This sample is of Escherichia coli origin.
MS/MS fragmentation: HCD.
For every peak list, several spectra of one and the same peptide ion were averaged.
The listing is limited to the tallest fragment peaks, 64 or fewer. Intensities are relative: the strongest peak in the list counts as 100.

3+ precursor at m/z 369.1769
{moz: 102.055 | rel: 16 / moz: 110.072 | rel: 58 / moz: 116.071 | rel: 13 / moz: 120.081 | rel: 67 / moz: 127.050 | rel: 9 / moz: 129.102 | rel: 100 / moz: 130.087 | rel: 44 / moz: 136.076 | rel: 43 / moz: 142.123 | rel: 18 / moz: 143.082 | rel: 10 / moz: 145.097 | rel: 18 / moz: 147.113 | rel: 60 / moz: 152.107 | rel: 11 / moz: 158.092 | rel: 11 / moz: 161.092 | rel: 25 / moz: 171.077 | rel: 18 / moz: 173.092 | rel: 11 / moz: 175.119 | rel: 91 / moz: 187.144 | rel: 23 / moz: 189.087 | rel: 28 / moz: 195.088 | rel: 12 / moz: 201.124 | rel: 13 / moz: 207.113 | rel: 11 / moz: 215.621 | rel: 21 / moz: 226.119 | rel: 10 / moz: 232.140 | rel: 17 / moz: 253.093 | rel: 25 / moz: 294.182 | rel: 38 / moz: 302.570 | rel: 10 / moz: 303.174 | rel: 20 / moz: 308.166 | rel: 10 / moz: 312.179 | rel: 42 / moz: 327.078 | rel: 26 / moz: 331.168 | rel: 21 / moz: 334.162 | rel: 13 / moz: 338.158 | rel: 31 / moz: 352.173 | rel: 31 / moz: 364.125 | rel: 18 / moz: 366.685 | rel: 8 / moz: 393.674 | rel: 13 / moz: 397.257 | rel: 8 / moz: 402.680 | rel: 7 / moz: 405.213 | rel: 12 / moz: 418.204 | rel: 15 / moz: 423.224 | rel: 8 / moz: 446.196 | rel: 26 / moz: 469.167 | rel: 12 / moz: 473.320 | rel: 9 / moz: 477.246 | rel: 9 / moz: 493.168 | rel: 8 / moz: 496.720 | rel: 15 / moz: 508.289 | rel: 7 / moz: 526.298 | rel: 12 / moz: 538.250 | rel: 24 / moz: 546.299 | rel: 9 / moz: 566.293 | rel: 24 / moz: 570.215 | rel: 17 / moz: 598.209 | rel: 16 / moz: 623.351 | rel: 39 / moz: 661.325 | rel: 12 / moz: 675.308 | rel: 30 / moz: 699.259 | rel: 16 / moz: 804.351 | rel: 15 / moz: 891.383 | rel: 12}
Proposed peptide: LTSEHDEFK 99%
Theoretical neutral mass: 1104.5088 Da | Intensity explained: 43% | Cleavages seen: 8 of 8 | Residues the ladder does not order: none
Explained peaks:
- y1 +K, 147.113
- y2 +F, 294.182
- y3 +E, 423.224
- y4 +D, 538.250
- y5 +H, 675.308
- y5^2+, 338.158
- y6 +E, 804.351
- y6^2+, 402.680
- y7 +S, 891.383
- y7^2+, 446.196
- y8^2+ +T, 496.720
- y1-18, 129.102
- y1-17, 130.087
- y3-18, 405.213
- y6-18^2+, 393.674
- a2, 187.144
- int SEHD, 469.167
- immonium E, 102.055
- immonium H, 110.072
- immonium F, 120.081